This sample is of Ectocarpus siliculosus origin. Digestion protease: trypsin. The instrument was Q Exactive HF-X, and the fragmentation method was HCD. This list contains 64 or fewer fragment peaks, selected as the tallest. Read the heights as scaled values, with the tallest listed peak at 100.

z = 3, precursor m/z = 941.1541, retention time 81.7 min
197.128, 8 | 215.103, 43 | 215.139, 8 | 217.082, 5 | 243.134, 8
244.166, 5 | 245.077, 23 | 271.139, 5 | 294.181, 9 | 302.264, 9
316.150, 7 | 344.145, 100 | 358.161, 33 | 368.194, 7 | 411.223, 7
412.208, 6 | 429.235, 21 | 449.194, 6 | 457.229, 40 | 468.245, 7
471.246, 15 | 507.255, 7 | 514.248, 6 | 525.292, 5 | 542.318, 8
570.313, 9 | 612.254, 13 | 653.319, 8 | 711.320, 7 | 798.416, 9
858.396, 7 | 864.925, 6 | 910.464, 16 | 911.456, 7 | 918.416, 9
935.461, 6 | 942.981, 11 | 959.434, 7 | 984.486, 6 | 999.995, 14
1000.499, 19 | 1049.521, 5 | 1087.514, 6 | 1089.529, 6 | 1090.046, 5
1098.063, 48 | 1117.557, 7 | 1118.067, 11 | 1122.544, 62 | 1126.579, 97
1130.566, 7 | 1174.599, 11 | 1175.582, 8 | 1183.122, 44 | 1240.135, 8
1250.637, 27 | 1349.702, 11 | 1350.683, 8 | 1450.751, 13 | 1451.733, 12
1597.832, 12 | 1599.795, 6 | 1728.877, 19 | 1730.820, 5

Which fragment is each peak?
344.15: b3
1126.58: y22(2+)
1122.54: y11
1098.06: y21(2+)
1183.12: y23(2+)
215.10: b2
457.23: b4
358.16: internal DEI
1250.64: y12
245.08: internal DE
429.24: a4
1000.50: y19(2+) 13C
1728.88: y16
910.46: y9
471.25: internal DEIL
1000.00: y19(2+)
1450.75: y14
1597.83: y15
1174.60: y23-NH3(2+)
942.98: y18(2+)
1349.70: y13
1118.07: y22-NH3(2+)
570.31: b5
294.18: y2
243.13: internal EI
215.14: internal EI-CO
197.13: internal PV
542.32: a5
653.32: y6
468.25: y4
368.19: internal GPVN
1117.56: y22-H2O(2+)
316.15: a3
864.93: y16(2+)
271.14: internal VNG
217.08: internal DT

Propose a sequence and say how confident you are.
1. VDEILGPVNGVMFTVKPDTGVNASSFK, secure

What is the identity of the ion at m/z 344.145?
The ion at m/z 344.145 is b3, corresponding to the first 3 residues (VDE), charge 1+.

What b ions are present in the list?
b2, b3, b4 and b5.

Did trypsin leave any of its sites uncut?
Zero.

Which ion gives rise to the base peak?
What appears at m/z 344.145 is b3, namely the first 3 residues (VDE), charge 1+.